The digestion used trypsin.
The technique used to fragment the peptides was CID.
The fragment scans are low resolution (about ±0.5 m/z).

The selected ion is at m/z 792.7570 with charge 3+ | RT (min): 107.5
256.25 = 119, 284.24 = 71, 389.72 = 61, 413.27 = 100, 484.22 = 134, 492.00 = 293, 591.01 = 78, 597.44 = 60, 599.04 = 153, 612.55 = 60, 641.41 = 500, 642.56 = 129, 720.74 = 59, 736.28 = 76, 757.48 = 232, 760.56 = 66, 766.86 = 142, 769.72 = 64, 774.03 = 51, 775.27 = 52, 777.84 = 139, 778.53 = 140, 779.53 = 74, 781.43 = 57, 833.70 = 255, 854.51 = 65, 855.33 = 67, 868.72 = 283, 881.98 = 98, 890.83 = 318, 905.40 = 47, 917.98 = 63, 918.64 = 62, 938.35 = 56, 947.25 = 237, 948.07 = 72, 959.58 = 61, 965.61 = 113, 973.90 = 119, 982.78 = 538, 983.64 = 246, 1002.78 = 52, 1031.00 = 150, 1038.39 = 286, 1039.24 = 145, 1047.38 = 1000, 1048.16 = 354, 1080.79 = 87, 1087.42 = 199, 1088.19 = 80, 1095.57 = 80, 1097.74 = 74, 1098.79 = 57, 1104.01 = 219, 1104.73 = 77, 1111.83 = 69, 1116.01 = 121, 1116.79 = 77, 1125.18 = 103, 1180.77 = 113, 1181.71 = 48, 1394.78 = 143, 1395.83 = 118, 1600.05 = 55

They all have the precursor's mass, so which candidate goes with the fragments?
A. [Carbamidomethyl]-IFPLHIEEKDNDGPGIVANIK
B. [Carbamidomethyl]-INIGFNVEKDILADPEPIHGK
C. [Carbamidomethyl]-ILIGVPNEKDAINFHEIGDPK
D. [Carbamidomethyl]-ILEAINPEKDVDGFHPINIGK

Choice D ([Carbamidomethyl]-ILEAINPEKDVDGFHPINIGK).

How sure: highly likely, 85%
Interpreted peaks: y6+ 641.41, y7+ 778.53, y7++ 389.72, y9++ 492.00, y10+ 1097.74, y11++ 599.04, y13++ 720.74, y15++ 833.70, y16++ 890.83, y17++ 947.25, y18++ 982.78, y19++ 1047.38, y20++ 1104.01, y20+++ 736.28, b2+ 284.24, b3+ 413.27, b4+ 484.22, b5+ 597.44, b10+ 1180.77, b10++ 591.01, b12+ 1394.78, b15++ 868.72, b18++ 1031.00, b19++ 1087.42, b20++ 1116.01, y7-H2O+ 760.56, y9-NH3+ 965.61, a2+ 256.25, b17++ or y18-H2O++ 973.90, y6+ isotope 642.56, y7+ isotope 779.53, y10+ isotope 1098.79, b10+ isotope 1181.71, b12+ isotope 1395.83